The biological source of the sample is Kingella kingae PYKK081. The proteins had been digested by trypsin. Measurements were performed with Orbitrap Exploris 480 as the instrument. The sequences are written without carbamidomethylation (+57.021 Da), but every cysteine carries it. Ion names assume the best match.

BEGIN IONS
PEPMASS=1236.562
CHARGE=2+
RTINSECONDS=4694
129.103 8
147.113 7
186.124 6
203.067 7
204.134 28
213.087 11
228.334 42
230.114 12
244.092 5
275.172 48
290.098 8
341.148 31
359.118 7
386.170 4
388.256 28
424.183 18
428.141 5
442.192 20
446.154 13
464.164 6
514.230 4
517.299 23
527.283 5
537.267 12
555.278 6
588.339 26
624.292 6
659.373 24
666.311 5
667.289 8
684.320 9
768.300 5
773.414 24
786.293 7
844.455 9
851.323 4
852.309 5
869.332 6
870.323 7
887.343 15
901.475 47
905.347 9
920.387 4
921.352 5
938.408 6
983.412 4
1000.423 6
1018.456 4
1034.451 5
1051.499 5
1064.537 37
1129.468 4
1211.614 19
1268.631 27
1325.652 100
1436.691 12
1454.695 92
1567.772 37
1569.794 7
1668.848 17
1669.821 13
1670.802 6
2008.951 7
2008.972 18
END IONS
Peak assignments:
m/z 147.113: y1 +K
m/z 204.134: y2 +G
m/z 275.172: y3 +A
m/z 388.256: y4 +I
m/z 517.299: y5 +E
m/z 588.339: y6 +A
m/z 659.373: y7 +A
m/z 773.414: y8 +N
m/z 844.455: y9 +A
m/z 901.475: y10 +G
m/z 1064.537: y11 +Y
m/z 1211.614: y12 +F
m/z 1268.631: y13 +G
m/z 1325.652: y14 +G
m/z 1454.695: y15 +E
m/z 1567.772: y16 +I
m/z 2008.951: y20
m/z 203.067: b2 +SD
m/z 290.098: b3 +S
m/z 464.164: b5 +SS
m/z 905.347: b9
m/z 129.103: y1-H2O
m/z 186.124: y2-H2O
m/z 1436.691: y15-H2O
m/z 359.118: b4-H2O
m/z 446.154: b5-H2O
m/z 786.293: b8-H2O
m/z 887.343: b9-H2O
m/z 1000.423: b10-H2O
m/z 1129.468: b11-H2O
m/z 213.087: internal-PD
m/z 230.114: internal-QT
m/z 244.092: internal-DQ
m/z 341.148: internal-PDQ
m/z 386.170: internal-NAAE
m/z 442.192: internal-PDQT
m/z 555.278: internal-PDQTI
m/z 684.320: internal-PDQTIE
Ranked matches:
  SDSSSPDQTIEGGFYGANAAEIAGK, probability 0.99
Formula: C104H158N28O42
Calculated monoisotopic mass: 2471.1088 Da
Intensity explained: 78%
From protein: Transferrin binding protein-like solute binding protein (NCTC10529_01231, A0AAX2J3T2)
Species: Kingella kingae
Measured neutral mass: 2471.109 Da